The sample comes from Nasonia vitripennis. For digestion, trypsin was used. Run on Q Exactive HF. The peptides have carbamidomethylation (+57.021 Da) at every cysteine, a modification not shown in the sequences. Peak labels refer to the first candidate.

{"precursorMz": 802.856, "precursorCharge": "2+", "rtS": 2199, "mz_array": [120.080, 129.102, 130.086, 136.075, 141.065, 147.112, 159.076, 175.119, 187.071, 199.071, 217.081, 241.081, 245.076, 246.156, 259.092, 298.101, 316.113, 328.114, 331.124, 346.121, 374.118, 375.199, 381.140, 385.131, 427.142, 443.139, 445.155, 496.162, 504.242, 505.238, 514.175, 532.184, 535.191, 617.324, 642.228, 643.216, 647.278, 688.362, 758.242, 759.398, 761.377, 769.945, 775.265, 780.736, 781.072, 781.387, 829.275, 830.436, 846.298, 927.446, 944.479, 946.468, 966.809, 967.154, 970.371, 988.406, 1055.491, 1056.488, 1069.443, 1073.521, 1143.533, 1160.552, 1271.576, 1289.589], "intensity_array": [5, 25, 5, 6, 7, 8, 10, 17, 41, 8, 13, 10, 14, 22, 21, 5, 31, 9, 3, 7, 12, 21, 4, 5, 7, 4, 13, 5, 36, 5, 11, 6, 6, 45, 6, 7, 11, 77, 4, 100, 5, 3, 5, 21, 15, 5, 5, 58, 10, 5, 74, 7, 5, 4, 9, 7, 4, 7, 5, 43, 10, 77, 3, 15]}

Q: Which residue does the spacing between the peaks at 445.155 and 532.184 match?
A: The gap amounts to 87.029; the matching residue is serine (S) at residue mass 87.032.

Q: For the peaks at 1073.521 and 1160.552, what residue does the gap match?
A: The two peaks differ by 87.031; this matches serine (S), residue mass 87.032.

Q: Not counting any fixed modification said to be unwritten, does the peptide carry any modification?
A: None to report.

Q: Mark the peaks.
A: 759.40 is y(7), 1160.55 is y(11), 688.36 is y(6), 944.48 is y(9), 830.44 is y(8), 617.32 is y(5), 1073.52 is y(10), 187.07 is b(2), 504.24 is y(4), 316.11 is b(3), 246.16 is y(2), 259.09 is int EE, 375.20 is y(3), 175.12 is y(1), 1289.59 is y(12), 245.08 is int DE, 445.16 is b(4), 217.08 is int ES, 374.12 is int DEE, 514.18 is b(5)-H2O, 159.08 is a(2), 1143.53 is y(11)-NH3, 241.08 is int EE-H2O, 328.11 is int EES-H2O, 970.37 is b(10)-H2O, 199.07 is int ES-H2O, 346.12 is int EES, 643.22 is b(6)-H2O, 427.14 is b(4)-H2O, 1056.49 is y(10)-NH3, 532.18 is b(5), 298.10 is b(3)-H2O, 927.45 is y(9)-NH3, 758.24 is b(7)-NH3, 1271.58 is y(12)-H2O, 331.12 is int SEN

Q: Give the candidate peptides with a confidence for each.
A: {"ADEESENAAALEEAR": 0.99}

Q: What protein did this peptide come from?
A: Myosin heavy chain, non-muscle (A0A7M7PWB7), residues 1391 to 1405 (not unique: other genes encoding it, 3).

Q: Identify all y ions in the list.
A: y1, y2, y3, y4, y5, y6, y7, y8, y9, y10, y11 and y12.

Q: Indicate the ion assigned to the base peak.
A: The m/z 759.398 peak is y(7), meaning the last 7 residues (AALEEAR), charge 1+.

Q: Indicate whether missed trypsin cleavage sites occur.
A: None were missed.